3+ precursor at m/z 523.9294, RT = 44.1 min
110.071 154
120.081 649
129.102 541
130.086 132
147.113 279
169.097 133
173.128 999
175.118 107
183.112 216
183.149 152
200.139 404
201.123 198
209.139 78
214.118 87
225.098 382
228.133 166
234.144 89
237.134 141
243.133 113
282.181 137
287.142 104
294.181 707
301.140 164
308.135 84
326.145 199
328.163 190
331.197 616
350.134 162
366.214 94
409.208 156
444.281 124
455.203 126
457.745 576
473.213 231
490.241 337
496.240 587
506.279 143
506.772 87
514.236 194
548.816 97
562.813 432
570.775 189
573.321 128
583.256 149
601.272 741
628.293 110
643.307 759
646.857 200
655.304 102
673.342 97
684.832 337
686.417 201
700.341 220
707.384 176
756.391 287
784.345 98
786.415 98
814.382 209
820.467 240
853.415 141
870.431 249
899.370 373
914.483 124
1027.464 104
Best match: SHTFQVNLFSDFK - secure
PTMs: none; Theoretical neutral mass: 1568.7623 Da; Precursor mass error: +2.6 ppm; Share of listed intensity explained: 52%; Bonds covered: 11 of 12; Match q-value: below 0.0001; From protein: Eukaryotic translation initiation factor 3 subunit B (NEZAVI_LOCUS9808, A0A9P0MS38); Residues: 138-150; Protein's organism: Nezara viridula; Observed mass: 1568.766 Da; Order taken from the database: S1-H2
What each peak is:
- 110.071: imm(H)
- 120.081: imm(F)
- 129.102: y1-H2O
- 130.086: y1-NH3
- 147.113: y1
- 200.139: internal-QV-CO
- 214.118: internal-VN
- 225.098: b2
- 228.133: internal-QV
- 294.181: y2
- 301.140: b5(2+)
- 308.135: b3-H2O
- 326.145: b3
- 350.134: internal-FSD
- 409.208: y3
- 455.203: b4-H2O
- 473.213: b4
- 496.240: y4
- 514.236: internal-HTFQ
- 583.256: b5-H2O
- 601.272: b5
- 643.307: y5
- 673.342: y11(2+)
- 700.341: b6
- 756.391: y6
- 814.382: b7
- 853.415: y7-NH3
- 870.431: y7
Apparently also in the isolation window: HVIDAHIQPIPAILEIPSK, 4+, precursor 523.56. Ions: y2 234.144, b2 237.134, y3 331.197, y4 444.281, y5 573.321, b8 914.483

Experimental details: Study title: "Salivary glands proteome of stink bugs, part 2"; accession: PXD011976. Biological source: Nezara viridula. Recorded for this sample: material: salivary glands; sex and stage: mature female; extract: soluble protein extract, trypsin digest. Proteins were proteolysed with trypsin. Instrument: Q Exactive Plus.